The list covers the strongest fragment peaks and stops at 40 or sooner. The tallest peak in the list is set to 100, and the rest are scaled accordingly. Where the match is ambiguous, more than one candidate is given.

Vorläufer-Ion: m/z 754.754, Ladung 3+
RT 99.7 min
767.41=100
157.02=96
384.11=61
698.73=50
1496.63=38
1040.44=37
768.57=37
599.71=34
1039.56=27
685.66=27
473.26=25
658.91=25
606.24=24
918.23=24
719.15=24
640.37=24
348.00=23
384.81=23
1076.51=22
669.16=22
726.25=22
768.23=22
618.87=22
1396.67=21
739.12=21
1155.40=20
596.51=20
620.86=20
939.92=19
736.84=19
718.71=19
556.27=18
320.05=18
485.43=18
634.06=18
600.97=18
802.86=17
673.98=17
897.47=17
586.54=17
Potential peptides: {"ALGADDVIDRAELGVPGKPLQK": "90%"}
Modifications: none | Elemental formula: C99H168N28O32 | Bond coverage: 6 of 21 | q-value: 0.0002 | Protein: Alcohol dehydrogenase (H16_A3330, Q0K6H2) | Protein positions: 196-217
Identified fragments:
767.41=100 <y(7)>
157.02=96 <a(2)>
384.11=61 <y(7)^2>
698.73=50 <b(14)^2>
1496.63=38 <?>
1040.44=37 <?>
768.57=37 <?>
599.71=34 <?>
1039.56=27 <y(20)^2>
685.66=27 <?>
473.26=25 <?>
658.91=25 <?>
606.24=24 <?>
918.23=24 <y(17)^2>
719.15=24 <?>
640.37=24 <?>
348.00=23 <?>
384.81=23 <?>
1076.51=22 <?>
669.16=22 <?>
726.25=22 <?>
768.23=22 <y(7) isotope>
618.87=22 <y(12)^2>
1396.67=21 <b(14)>
739.12=21 <?>
1155.40=20 <?>
596.51=20 <y(5)-17>
620.86=20 <?>
939.92=19 <?>
736.84=19 <?>
718.71=19 <?>
556.27=18 <?>
320.05=18 <?>
485.43=18 <y(4)>
634.06=18 <?>
600.97=18 <?>
802.86=17 <?>
673.98=17 <?>
897.47=17 <?>
586.54=17 <?>

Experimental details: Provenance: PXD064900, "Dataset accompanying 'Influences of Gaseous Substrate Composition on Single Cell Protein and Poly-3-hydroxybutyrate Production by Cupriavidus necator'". Taxon: Cupriavidus necator H16. Cupriavidus necator was grown in bioreactors on different H2:CO2 gas ratios (1:1, 3:1, 8:1) to study single cell protein and PHB production. Cell pellets were sampled on days 0, 1 and 7 for label-free proteomics to compare protein expression across gas ratios and time. Sample conditions: strain: H16 (ATCC 17699); material: cell pellet; medium: defined minimal medium DSM 55 modified. Proteins were proteolysed with trypsin. The instrument was Orbitrap Fusion Lumos. Expect fragment mass errors of up to 0.5 m/z.